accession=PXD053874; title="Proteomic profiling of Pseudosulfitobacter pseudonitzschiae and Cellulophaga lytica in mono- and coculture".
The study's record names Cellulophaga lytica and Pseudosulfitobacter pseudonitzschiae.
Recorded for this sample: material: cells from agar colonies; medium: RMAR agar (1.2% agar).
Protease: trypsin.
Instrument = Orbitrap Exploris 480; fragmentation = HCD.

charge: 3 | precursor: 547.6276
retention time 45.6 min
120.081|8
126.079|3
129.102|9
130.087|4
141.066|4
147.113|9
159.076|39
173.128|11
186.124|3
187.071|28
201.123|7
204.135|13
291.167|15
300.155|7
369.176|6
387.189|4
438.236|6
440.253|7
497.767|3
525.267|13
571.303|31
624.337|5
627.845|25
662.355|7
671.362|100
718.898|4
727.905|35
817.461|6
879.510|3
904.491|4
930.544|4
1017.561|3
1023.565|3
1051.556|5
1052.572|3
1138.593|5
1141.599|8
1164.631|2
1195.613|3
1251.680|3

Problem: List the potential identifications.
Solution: DALSIFDRVVSFSGK, probability 99%

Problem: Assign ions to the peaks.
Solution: 120.081 = F immonium | 129.102 = y1-18 | 130.087 = y1-17 | 147.113 = y1 | 159.076 = a2 | 173.128 = int. LS-28 | 186.124 = y2-18 | 187.071 = b2 | 201.123 = int. LS | 204.135 = y2 | 291.167 = y3 | 300.155 = b3 | 369.176 = b4-18 | 387.189 = b4 | 438.236 = y4 | 440.253 = y8^2 | 497.767 = y9^2 | 525.267 = y5 | 571.303 = y10^2 | 624.337 = y6 | 627.845 = y11^2 | 662.355 = y12-18^2 | 671.362 = y12^2 | 718.898 = y13-18^2 | 727.905 = y13^2 | 879.510 = y8 | 1141.599 = y10

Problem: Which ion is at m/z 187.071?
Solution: That peak, m/z 187.071, is b2: the first 2 residues (DA), charge 1+.

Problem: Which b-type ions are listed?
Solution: b2, b3 and b4.